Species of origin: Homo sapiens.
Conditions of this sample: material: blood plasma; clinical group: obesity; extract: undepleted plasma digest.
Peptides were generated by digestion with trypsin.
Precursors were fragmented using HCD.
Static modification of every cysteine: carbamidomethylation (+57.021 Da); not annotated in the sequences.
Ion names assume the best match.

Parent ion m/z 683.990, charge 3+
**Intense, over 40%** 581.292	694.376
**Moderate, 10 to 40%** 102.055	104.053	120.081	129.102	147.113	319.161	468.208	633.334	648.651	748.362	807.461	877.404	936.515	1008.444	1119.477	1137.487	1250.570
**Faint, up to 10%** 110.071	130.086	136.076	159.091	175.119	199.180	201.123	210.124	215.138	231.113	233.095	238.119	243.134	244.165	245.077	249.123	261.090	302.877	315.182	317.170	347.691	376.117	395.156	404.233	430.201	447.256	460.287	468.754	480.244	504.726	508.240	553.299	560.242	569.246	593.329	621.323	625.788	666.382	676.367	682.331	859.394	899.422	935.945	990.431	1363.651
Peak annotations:
imm. E 102.055
imm. M 104.053
y1-H2O 129.102
y1-NH3 130.086
y1 147.113
imm. W 159.091
EL-CO internal 215.138
EM-CO internal 233.095
EL internal 243.134
ED internal 245.077
EM internal 261.090
WK internal 315.182
y5^2 317.170
y3 319.161
MED internal 376.117
y7-H2O^2 430.201
y4 447.256
y8^2 504.726
y9-H2O^2 560.242
y9^2 569.246
y10^2 625.788
y5 633.334
y11^2 682.331
y6 748.362
y7-H2O 859.394
y7 877.404
y8-H2O 990.431
y8 1008.444
y9-H2O 1119.477
y9 1137.487
y10 1250.570
y11 1363.651
What it could be:
#1 (ac)-M(ox)GPTELLIEMEDWKGDK (confident)
Mods: acetylation on the N-terminus and oxidation on M1; Chemical formula: C89H140N20O31S2; Monoisotopic mass: 2048.9435 Da; Matched intensity: 50%; Cleavages seen: 10 of 16; Protein match: Fibrinogen beta chain (FGB, P02675); Position in protein: 335-351; Observed mass: 2048.948 Da; Order not shown by the fragments: M1-L6, G15-D16